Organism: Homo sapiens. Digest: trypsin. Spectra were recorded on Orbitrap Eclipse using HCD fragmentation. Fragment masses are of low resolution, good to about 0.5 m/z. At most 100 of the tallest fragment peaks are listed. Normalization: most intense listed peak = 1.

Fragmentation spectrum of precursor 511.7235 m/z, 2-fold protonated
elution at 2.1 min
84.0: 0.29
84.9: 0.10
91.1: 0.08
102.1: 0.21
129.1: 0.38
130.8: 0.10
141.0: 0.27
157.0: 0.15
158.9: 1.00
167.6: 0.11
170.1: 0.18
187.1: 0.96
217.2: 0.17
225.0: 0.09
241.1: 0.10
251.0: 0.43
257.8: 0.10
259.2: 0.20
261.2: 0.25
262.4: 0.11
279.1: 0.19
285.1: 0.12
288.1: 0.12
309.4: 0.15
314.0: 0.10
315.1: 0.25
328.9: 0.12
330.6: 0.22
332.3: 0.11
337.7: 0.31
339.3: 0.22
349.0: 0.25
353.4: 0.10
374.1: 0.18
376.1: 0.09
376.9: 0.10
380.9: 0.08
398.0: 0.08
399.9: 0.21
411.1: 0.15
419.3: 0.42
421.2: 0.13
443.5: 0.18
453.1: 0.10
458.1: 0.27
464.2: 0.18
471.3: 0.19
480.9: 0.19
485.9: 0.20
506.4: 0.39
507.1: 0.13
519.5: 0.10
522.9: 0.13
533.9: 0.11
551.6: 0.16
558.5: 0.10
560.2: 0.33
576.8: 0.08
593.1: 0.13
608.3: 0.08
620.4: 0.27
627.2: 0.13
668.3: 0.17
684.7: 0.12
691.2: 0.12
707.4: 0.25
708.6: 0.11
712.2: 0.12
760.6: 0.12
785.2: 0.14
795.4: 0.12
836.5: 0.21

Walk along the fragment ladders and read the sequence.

Converting the precursor at m/z 511.7235 (2+) to neutral mass gives 1021.432 Da.

y ladder, read from the C-terminal end, beginning with water plus a proton (19.018):
y2 261.2: +242.2 = maybe E + L/I, or K/Q + N; order not shown
y3 332.3: +71.1 = A
y4 419.3: +87.0 = S
y5 506.4: +87.1 = S
y6 620.4: +114.0 = N
y7 707.4: +87.0 = S
y8 836.5: +129.1 = E
The last y ion falls 185.9 short of MH+, which corresponds to maybe W, or A + D, or E + G, or S + V; order not shown

Reading, N- to C-terminus: [185.9 Da]ESNSSA[242.2 Da] (unresolved stretches are given as masses).

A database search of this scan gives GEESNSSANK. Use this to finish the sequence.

185.9 Da is GE, whose residues add up to 186.064.
242.2 Da is NK, whose residues add up to 242.138.
Calculated mass 1021.431 Da; observed 1021.432 Da.

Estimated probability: 99%
Fragment assignments:
y1-H2O: 129.1
b2: 187.1
y2: 261.2
a3: 288.1
y3: 332.3
y4: 419.3
y5: 506.4
y6: 620.4
y7: 707.4
y8: 836.5